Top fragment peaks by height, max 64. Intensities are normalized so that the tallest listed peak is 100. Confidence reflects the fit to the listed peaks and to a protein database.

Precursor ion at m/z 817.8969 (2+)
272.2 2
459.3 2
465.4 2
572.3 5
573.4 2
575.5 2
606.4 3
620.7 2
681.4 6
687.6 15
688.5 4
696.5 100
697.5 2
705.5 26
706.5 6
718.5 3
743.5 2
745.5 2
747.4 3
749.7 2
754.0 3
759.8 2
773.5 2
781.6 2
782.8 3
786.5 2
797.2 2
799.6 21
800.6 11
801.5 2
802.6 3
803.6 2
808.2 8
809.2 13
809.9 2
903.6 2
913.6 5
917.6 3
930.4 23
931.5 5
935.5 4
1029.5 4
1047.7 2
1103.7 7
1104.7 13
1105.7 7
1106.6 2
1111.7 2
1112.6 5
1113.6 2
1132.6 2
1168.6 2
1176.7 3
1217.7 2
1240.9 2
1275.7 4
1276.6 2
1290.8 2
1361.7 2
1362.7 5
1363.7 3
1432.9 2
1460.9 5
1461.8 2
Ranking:
- [Carbamidomethyl]-ADVSNRDDVFNAVR | 0.70
Fragment matches:
272.2 2 unknown
459.3 2 y4
465.4 2 unknown
572.3 5 unknown
573.4 2 unknown
575.5 2 unknown
606.4 3 y5
620.7 2 unknown
681.4 6 unknown
687.6 15 y12-H2O 2+ or y6-H2O
688.5 4 unknown
696.5 100 y12 2+
697.5 2 unknown
705.5 26 y6
706.5 6 y6 isotope
718.5 3 unknown
743.5 2 unknown
745.5 2 unknown
747.4 3 unknown
749.7 2 unknown
754.0 3 y13 2+
759.8 2 unknown
773.5 2 unknown
781.6 2 unknown
782.8 3 unknown
786.5 2 unknown
797.2 2 unknown
799.6 21 unknown
800.6 11 unknown
801.5 2 unknown
802.6 3 y7-H2O
803.6 2 unknown
808.2 8 unknown
809.2 13 prec-H2O 2+
809.9 2 unknown
903.6 2 unknown
913.6 5 unknown
917.6 3 y8-H2O
930.4 23 b8
931.5 5 b8 isotope
935.5 4 y8
1029.5 4 b9
1047.7 2 unknown
1103.7 7 unknown
1104.7 13 unknown
1105.7 7 unknown
1106.6 2 unknown
1111.7 2 unknown
1112.6 5 unknown
1113.6 2 unknown
1132.6 2 unknown
1168.6 2 unknown
1176.7 3 b10
1217.7 2 unknown
1240.9 2 unknown
1275.7 4 y11-NH3
1276.6 2 y11-NH3 isotope
1290.8 2 unknown
1361.7 2 b12
1362.7 5 unknown
1363.7 3 unknown
1432.9 2 unknown
1460.9 5 b13
1461.8 2 b13 isotope

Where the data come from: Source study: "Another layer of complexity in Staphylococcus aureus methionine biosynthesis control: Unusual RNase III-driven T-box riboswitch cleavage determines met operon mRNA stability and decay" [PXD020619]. Species sampled: Staphylococcus aureus subsp. aureus str. Newman. The peptides come from proteins digested with trypsin. Fragmentation was done with CID. Fragment m/z values are accurate only to about 0.5.